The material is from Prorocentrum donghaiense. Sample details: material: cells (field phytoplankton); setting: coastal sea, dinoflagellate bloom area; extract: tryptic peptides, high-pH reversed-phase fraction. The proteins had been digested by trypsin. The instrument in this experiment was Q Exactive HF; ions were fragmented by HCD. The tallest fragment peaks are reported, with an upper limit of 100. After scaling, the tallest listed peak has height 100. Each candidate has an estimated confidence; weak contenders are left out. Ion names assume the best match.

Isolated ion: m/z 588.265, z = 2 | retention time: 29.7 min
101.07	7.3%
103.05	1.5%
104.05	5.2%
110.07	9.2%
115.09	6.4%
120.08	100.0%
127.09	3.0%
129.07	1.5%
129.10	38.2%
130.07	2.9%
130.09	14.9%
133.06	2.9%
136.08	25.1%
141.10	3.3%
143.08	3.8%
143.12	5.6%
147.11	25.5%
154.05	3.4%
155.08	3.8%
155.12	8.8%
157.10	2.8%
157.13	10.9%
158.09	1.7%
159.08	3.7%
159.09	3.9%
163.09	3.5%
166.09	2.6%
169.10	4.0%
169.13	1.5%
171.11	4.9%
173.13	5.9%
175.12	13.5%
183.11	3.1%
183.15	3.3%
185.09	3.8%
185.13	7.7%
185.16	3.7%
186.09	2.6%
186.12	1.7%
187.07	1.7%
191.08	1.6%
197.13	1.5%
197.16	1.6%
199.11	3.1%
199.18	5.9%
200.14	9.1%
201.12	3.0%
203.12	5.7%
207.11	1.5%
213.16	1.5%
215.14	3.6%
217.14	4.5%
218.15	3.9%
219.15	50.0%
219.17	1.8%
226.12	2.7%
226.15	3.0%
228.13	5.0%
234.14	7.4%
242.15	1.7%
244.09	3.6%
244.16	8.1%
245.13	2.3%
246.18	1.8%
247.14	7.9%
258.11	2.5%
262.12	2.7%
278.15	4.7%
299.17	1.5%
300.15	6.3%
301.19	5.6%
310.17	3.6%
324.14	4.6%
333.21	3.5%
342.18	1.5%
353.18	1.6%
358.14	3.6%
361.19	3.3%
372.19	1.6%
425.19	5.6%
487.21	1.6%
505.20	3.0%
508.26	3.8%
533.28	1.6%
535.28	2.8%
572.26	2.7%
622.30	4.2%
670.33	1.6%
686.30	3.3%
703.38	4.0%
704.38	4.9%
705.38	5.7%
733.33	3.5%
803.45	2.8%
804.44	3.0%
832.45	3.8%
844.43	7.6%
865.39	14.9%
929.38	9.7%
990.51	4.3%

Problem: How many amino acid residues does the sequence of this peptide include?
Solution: 9 residues long.

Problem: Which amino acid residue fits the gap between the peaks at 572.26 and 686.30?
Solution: Spacing 114.04 -> asparagine (N), residue mass 114.04.

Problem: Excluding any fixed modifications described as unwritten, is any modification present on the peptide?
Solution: Yes. What should be reported: oxidation on M7.

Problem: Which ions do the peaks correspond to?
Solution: 147.11 (y1), 278.15 (y2), 425.19 (y3), 572.26 (y4), 686.30 (y5), 929.38 (y7), 247.14 (b2), 129.10 (y1-H2O), 130.09 (y1-NH3), 361.19 (y3-CH4SO), 508.26 (y4-CH4SO), 622.30 (y5-CH4SO), 865.39 (y7-CH4SO), 733.33 (b6-H2O), 219.15 (a2), 358.14 (internal DQN), 505.20 (internal DQNF), 101.07 (imm(Q)), 104.05 (imm(M)), 120.08 (imm(F))

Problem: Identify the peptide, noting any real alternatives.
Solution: FVDQNFM[Oxidation]MK
Probability: 0.95
Next best: none close

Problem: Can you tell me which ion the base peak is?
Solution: m/z 120.08 is labelled imm(F), which refers to the immonium ion of phenylalanine.

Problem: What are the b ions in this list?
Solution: b2.

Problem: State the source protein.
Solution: Protein kinase domain-containing protein (PCOR1329_LOCUS17059, A0ABN9R574, Prorocentrum cordatum), residues 175 to 183 (shared; other genes: 1).